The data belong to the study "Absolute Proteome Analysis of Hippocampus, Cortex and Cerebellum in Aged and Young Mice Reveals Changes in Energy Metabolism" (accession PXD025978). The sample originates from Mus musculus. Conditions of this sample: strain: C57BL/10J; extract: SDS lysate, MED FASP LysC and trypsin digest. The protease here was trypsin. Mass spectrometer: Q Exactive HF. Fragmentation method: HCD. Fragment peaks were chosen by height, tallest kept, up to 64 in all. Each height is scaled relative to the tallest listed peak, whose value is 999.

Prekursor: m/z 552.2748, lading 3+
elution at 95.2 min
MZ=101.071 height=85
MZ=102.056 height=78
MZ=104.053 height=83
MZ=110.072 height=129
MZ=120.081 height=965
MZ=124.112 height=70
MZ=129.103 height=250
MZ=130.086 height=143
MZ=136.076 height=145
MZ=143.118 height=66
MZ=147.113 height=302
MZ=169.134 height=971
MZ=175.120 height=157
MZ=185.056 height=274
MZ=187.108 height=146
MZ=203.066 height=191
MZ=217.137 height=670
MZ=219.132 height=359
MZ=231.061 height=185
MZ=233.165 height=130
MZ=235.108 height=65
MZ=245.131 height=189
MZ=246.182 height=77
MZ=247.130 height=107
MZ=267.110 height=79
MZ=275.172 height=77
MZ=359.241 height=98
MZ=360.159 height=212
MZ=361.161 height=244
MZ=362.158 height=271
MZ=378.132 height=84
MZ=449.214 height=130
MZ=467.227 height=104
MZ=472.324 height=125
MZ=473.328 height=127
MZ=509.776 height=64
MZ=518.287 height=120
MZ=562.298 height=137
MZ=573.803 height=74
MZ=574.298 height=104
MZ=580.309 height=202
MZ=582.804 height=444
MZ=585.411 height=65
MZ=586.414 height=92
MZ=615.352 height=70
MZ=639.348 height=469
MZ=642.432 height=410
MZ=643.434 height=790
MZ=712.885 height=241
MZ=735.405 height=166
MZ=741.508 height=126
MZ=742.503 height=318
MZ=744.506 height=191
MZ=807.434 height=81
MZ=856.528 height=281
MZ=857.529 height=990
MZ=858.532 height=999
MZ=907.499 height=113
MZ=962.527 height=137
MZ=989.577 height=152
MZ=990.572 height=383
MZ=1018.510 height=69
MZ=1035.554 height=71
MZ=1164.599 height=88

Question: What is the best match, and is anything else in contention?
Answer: DDFLEQSERLFGAK
How sure: 99%
Other candidates: none found

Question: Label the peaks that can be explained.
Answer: 101.07 (imm Q), 102.06 (imm E), 120.08 (imm F), 129.10 (y1-H2O), 130.09 (y1-NH3), 147.11 (y1), 203.07 (a2), 231.06 (b2), 275.17 (y3), 378.13 (b3), 509.78 (y9-NH3++), 518.29 (y9++), 573.80 (y10-H2O++), 574.30 (y10-NH3++), 582.80 (y10++), 639.35 (y11++), 712.89 (y12++), 907.50 (y8), 1035.55 (y9), 1164.60 (y10)

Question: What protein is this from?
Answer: Alpha-2-antiplasmin (Serpinf2, Q61247), residues 176 to 189.

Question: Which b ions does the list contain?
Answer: b2 and b3.